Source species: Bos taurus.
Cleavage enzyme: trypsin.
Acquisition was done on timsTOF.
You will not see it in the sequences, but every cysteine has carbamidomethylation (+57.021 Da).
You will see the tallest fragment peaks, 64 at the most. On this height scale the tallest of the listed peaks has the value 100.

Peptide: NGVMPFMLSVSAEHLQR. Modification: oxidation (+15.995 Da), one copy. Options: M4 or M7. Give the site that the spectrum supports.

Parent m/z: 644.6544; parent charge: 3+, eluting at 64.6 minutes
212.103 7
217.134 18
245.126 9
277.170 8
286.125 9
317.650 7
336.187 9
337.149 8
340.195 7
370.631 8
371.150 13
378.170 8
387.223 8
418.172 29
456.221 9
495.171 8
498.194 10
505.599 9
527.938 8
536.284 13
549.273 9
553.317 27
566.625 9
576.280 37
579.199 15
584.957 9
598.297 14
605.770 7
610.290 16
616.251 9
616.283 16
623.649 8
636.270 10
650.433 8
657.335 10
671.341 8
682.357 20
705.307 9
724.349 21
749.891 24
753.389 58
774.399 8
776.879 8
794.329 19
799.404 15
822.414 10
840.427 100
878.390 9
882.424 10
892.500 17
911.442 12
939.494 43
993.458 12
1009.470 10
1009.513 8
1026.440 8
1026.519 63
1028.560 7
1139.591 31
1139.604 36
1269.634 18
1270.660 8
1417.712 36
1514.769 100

The site of modification is M4; the peptide is NGVM(ox)PFMLSVSAEHLQR. The fragment evidence, b4 at 418.172, y12 at 1417.712 and y13 at 1514.769, agrees with M4 but not with M7.

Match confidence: 99%
Ions assigned: 1514.769 y13, 840.427 y7, 1026.519 y9, 753.389 y6, 939.494 y8, 576.280 PFMLS internal, 1139.604 y10, 1417.712 y12, 418.172 b4, 553.317 y4, 682.357 y5, 598.297 b6-CH4SO, 536.284 y4-NH3, 993.458 b9, 822.414 y7-H2O, 498.194 b5-NH3, 245.126 PF internal, 1009.513 y9-NH3, 1270.660 y11, 387.223 LSVS internal